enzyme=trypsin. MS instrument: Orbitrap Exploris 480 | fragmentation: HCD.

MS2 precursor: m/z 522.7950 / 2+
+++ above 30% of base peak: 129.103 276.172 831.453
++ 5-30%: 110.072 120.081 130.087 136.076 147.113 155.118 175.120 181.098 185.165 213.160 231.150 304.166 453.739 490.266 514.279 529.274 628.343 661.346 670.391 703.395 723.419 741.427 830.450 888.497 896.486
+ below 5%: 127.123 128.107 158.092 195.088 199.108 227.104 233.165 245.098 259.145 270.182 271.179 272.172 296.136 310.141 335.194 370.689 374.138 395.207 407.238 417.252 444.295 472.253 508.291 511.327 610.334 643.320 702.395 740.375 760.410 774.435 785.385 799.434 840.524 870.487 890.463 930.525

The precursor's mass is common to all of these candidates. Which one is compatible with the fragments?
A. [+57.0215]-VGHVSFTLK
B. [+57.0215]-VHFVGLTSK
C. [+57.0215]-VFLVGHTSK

C

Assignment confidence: 0.85
Fragment matches: a1+ = 129.103 | a2+ = 276.172 | y7+ = 741.427 | int LV-CO = 185.165 | y8+ = 888.497 | y6+ = 628.343 | b2+ = 304.166 | y5+ = 529.274 | y1+ = 147.113 | imm F = 120.081 | y1-NH3+ = 130.087 | imm H = 110.072 | int LV = 213.160 | precursor-NH3++ = 514.279 | y7-H2O+ = 723.419 | y3+ = 335.194 | y4+ = 472.253 | y8-H2O+ = 870.487 | b3+ = 417.252 | int LVG = 270.182 | y6-H2O+ = 610.334 | int GHT = 296.136 | int GH = 195.088 | int VGHT = 395.207